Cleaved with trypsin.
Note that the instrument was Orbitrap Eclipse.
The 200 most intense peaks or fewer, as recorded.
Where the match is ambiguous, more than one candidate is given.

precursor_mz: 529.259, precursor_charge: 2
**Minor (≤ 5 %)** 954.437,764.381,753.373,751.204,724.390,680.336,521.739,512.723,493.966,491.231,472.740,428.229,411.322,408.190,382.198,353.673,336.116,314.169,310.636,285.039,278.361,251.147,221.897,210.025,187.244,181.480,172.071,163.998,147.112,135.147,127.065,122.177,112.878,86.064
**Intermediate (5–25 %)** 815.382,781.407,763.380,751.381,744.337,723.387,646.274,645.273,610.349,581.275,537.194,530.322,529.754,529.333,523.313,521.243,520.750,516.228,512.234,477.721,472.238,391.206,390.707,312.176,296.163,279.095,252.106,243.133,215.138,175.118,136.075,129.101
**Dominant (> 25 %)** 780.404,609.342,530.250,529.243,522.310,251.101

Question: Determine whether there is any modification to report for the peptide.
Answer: Yes, this peptide has oxidation on M7.

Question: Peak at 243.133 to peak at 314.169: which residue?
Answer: The peaks are 71.036 apart, matching alanine (A) with residue mass 71.037.

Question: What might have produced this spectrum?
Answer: ELAVEGM(ox)HR
Match confidence: firm

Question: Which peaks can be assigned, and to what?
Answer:
175.12,y1
645.27,y5
215.14,a2
744.34,y6
312.18,y2
815.38,y7
243.13,b2
581.28,y5-CH4SO
646.27,y5 M+1
520.75,parent-NH3 2+
516.23,y4
751.38,y7-CH4SO
296.16,b3-H2O
314.17,b3
408.19,y7 2+
Likely also present: DYGNSPLHR (2+), giving b2 279.10, b3 336.12, y4 522.31, b5 537.19, y5 609.34, y6 723.39, y7 780.40